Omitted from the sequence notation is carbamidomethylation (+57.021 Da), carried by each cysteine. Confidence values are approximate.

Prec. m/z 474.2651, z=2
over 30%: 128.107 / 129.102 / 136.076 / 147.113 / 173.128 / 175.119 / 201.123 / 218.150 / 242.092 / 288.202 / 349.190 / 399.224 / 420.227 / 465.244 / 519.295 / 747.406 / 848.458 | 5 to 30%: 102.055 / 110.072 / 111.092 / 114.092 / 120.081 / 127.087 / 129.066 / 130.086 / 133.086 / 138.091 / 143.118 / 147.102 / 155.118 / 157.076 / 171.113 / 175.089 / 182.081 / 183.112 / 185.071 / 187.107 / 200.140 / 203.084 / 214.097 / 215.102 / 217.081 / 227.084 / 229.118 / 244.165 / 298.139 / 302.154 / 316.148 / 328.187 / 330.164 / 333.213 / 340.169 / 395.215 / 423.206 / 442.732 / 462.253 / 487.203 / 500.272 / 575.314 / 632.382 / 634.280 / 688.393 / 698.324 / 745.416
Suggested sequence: VTDIVAMAK (near certain)
Share of listed intensity explained: 48%
Precursor neutral mass: 946.516 Da
Specificity: one end was not made by the enzyme
Order taken from the database: none
Identified fragments:
y1: 147.113
y2: 218.150
y3: 349.190
y4: 420.227
y5: 519.295
y6: 632.382
y7: 747.406
y8: 848.458
b2: 201.123
b3: 316.148
y1-18: 129.102
y1-17: 130.086
y2-18: 200.140
b2-18: 183.112
b3-18: 298.139
a2: 173.128
internal VAM: 302.154
internal DIV: 328.187
internal TDI: 330.164
internal DIVA: 399.224

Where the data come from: Digestion protease: trypsin. The instrument was Q Exactive HF, and the fragmentation method was HCD.